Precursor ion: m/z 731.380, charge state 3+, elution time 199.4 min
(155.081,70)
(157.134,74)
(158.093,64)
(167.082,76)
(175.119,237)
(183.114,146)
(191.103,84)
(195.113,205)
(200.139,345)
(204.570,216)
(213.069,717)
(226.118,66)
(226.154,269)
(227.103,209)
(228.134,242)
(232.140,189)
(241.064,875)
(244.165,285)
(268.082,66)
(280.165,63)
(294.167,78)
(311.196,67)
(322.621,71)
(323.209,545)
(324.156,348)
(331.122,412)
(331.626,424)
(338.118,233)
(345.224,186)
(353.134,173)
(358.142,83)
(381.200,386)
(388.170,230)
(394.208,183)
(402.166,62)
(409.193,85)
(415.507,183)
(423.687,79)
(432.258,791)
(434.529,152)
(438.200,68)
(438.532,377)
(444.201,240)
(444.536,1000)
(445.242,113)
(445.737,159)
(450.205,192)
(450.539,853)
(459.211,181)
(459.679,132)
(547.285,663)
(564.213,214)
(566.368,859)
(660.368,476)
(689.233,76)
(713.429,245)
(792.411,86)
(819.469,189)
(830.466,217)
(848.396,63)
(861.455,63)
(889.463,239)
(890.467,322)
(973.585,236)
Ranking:
1) C[Pyro-carbamidomethyl]PPPEMLGGPSIFIFPPKPK	40%
2) anything else	60%
Peak assignments: 244.165 -> y_2, 566.368 -> y_5, 713.429 -> y_6, 973.585 -> y_8, 241.064 -> b_2, 338.118 -> b_3, 564.213 -> b_5, 226.154 -> y_2-H2O, 213.069 -> a_2, 228.134 -> internal-LGG, 323.209 -> internal-PPK, 324.156 -> internal-PPE, 358.142 -> internal-PEM, 445.242 -> internal-PSIF

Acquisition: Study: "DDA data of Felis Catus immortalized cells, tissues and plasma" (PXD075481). The sample material stems from Felis catus. The peptides come from proteins digested with trypsin. Acquisition: HCD on Q Exactive HF.